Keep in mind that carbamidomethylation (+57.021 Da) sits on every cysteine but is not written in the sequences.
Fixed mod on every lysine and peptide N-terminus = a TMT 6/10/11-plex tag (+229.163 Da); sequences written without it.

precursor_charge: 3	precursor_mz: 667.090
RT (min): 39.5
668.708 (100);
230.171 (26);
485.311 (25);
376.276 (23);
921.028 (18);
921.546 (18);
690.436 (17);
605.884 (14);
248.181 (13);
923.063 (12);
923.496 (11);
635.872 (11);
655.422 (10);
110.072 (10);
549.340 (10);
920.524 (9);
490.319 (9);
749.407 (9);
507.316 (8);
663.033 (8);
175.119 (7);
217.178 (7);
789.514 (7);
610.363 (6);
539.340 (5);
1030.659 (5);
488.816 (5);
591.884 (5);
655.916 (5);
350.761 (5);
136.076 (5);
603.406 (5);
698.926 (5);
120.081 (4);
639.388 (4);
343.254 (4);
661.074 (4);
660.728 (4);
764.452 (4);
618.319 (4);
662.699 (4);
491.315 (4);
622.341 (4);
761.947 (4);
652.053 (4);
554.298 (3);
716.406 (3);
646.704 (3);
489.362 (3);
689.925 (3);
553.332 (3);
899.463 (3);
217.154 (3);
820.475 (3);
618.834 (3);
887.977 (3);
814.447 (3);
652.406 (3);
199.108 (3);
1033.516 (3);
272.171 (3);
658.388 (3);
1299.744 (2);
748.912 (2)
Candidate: LKPGDQLVSINK
ID confidence: secure, 99%
Molecular formula: C82[13C]12H162N19[15N]3O24
Matched intensity: 33%
Bond coverage: 9 of 11
Protein match: Syntaxin binding protein 4 (Stxbp4, A0ABK0LQX1)
Organism: Rattus norvegicus
Precursor neutral mass: 1998.248 Da
Order taken from the database: P3-D5
Peak annotations:
m/z 376.28: y1
m/z 490.32: y2
m/z 603.41: y3
m/z 690.44: y4
m/z 789.51: y5
m/z 1030.66: y7
m/z 1299.74: y10
m/z 343.25: b1
m/z 350.76: b2 2+
m/z 485.31: b5 2+
m/z 549.34: b6 2+
m/z 605.88: b7 2+
m/z 655.42: b8 2+
m/z 698.93: b9 2+
m/z 507.32: y7-NH3 2+
m/z 689.93: b9-H2O 2+
m/z 230.17: cleaved tag

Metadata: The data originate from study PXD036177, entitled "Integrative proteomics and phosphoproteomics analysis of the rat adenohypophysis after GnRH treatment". The sample material stems from Rattus norvegicus. Sample details: material: adenohypophysis; multiplexed conditions: negative control and GnRH (gonadorelin) treated. Protease used: trypsin. Mass spectrometer: Q Exactive HF. Fragmentation method: HCD.